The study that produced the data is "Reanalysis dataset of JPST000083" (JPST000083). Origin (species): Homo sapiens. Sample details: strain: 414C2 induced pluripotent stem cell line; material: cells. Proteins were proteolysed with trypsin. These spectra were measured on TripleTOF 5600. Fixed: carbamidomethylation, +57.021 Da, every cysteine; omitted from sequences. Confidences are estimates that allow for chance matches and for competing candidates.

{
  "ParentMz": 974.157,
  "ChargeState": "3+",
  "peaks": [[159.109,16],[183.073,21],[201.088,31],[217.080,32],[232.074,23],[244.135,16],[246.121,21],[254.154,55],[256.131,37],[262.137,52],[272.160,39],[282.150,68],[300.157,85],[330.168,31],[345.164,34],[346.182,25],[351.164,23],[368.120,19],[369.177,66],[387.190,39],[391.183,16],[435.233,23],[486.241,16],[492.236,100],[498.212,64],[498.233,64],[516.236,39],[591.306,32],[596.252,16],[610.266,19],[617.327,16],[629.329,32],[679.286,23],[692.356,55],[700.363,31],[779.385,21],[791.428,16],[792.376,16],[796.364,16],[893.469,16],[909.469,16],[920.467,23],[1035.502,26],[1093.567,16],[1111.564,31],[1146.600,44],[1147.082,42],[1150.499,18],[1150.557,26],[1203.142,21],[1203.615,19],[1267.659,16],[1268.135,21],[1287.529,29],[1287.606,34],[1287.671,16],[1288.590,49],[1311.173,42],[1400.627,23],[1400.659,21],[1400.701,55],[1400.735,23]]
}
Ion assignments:
262.14	y2+
391.18	y3+
492.24	y4+
591.31	y5+
692.36	y6+
791.43	y7+
920.47	y8+
1035.50	y9+
1150.50	y10+
1287.61	y11+
1400.66	y12+
1311.17	y23++
201.09	b2+
300.16	b3+
387.19	b4+
516.24	b5+
629.33	b6+
700.36	b7+
244.14	y2-H2O+
183.07	b2-H2O+
282.15	b3-H2O+
369.18	b4-H2O+
498.21	b5-H2O+
272.16	a3+
330.17	internal SEL
345.16	internal LAC
Best candidate: (+42.01)-ASVSELACIYSALILHDDEVTVTEDK
Estimated confidence: secure
Other candidates: nothing close
Formula: C126H202N30O47S; Calculated monoisotopic mass: 2919.4059 Da; Cleavages seen: 17 of 25; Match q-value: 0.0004; Organism: Homo sapiens; Observed mass: 2919.449 Da